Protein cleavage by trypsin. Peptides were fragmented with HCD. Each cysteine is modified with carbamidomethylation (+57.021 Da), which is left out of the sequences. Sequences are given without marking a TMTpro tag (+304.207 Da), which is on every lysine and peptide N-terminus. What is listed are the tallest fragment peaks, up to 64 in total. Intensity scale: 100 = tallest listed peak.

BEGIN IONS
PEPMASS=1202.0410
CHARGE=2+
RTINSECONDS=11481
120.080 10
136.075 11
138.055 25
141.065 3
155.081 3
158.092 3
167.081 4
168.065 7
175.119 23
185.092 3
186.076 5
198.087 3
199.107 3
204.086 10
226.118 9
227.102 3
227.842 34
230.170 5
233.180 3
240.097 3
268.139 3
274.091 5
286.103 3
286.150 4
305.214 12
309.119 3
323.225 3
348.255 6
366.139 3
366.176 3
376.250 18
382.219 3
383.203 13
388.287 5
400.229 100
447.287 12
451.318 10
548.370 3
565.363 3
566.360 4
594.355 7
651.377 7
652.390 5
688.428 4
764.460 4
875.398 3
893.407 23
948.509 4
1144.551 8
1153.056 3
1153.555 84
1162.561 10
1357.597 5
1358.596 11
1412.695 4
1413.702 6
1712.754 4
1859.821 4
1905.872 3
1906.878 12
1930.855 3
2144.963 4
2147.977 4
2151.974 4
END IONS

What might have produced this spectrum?
AAFGIS[Phospho]DSYVDGSSFDPQR
Probability: 98%

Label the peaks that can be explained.
y3 (400.229) | y8 (893.407) | y1 (175.119) | b1 (376.250) | y3-NH3 (383.203) | b2 (447.287) | tag ion (305.214) | imm. Y (136.075) | imm. F (120.080) | int(PQ) (226.118) | b3 (594.355) | b4 (651.377) | a1 (348.255) | y12 (1357.597) | b5 (764.460) | y2-NH3 (286.150) | b7-H3PO4 (948.509) | b11-H3PO4 (1412.695) | a3 (566.360) | y3-H2O (382.219) | y8-H2O (875.398) | b16-H3PO4 (1905.872) | prec-H3PO4^2 (1153.056) | y1-NH3 (158.092)

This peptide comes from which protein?
Serine/arginine repetitive matrix protein 2 (SRRM2, Q9UQ35), residues 137 to 155.